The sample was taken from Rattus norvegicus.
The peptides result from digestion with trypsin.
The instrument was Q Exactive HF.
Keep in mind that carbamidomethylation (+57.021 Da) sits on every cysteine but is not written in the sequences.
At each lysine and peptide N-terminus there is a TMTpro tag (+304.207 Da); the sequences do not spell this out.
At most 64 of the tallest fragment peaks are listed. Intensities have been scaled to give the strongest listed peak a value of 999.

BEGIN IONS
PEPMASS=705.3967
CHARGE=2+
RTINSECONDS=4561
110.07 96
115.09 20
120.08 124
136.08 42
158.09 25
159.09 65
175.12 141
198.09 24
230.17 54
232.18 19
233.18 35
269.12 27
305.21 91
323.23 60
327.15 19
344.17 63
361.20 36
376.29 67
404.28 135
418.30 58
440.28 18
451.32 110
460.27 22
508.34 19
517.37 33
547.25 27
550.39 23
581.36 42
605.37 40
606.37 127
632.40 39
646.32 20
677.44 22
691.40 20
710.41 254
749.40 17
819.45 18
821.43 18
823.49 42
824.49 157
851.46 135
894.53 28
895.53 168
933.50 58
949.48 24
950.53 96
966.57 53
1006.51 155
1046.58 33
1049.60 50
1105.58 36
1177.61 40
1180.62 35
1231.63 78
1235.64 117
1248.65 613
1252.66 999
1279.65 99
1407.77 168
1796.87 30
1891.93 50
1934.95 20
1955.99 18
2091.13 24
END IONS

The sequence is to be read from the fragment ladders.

The precursor, m/z 705.3967 with charge state 2+, has neutral mass 1408.779 Da.

y series, read from the C-terminus, starting from water plus a proton (19.018):
y1 175.12: +156.10 = R
y2 361.20: +186.08 = W
y3 460.27: +99.07 = V
y ion 821.43: +361.16 = a gap (residues unknown)
y ion 949.48: +128.05 = tentatively Q, or A + G, order unknown
y ion 1006.51: +57.03 = G
MH+ exceeds the last y ion by 403.28, corresponding to V with the terminal +304.21

b series read N-terminus first; origin at a proton (1.007):
b1 404.28: +403.27 = V with the terminal +304.21
b ion 851.46: +447.18 = a gap (residues unknown)
b ion 950.53: +99.07 = V
b ion 1049.60: +99.07 = V
Final b -> MH+ less water: 342.18 = tentatively R + W, order unknown

Between the cleavages of b 851.46 and y 821.43, by the precursor mass: 262.10 = tentatively D + F, or M + M, order unknown

These steps get as far as VG[128.05 Da][262.10 Da]VVWR, leaving the gaps open.

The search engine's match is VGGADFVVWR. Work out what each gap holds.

The gap of 128.05 is GA, calculated 128.059.
The gap of 262.10 is DF, calculated 262.095.
Peptide mass: 1408.779 Da (calculated).

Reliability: 0.99
Fragment annotation:
120.08  Imm-F
158.09  y1-NH3
159.09  Imm-W
175.12  y1
305.21  tag ion
344.17  y2-NH3
361.20  y2
376.29  a1
404.28  b1
460.27  y3
821.43  y6
851.46  b6
949.48  y8
950.53  b7
1006.51  y9
1049.60  b8